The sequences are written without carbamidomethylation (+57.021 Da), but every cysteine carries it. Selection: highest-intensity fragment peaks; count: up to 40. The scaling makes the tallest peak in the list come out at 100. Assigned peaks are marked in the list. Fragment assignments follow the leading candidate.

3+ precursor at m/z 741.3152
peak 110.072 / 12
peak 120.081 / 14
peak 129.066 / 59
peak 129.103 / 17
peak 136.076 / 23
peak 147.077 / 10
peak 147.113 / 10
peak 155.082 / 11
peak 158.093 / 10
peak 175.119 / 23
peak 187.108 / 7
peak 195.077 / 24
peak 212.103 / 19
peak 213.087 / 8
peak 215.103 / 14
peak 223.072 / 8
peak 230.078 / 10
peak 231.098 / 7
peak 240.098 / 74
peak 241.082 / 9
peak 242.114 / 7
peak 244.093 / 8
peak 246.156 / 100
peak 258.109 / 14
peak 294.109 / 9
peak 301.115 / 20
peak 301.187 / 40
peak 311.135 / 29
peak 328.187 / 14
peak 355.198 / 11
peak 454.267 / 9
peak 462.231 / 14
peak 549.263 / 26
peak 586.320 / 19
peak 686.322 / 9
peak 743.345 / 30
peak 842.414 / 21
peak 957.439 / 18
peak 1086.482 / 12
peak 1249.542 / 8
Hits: no reliable match

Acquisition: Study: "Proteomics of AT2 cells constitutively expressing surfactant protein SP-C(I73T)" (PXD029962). This one is from Mus musculus. Conditions of this sample: strain: C57BL/6J; material: isolated lung alveolar type 2 cells; genotype: wild type (WT/CreERT). Peptides were produced with trypsin as the protease. Run on Q Exactive HF, fragmented with HCD.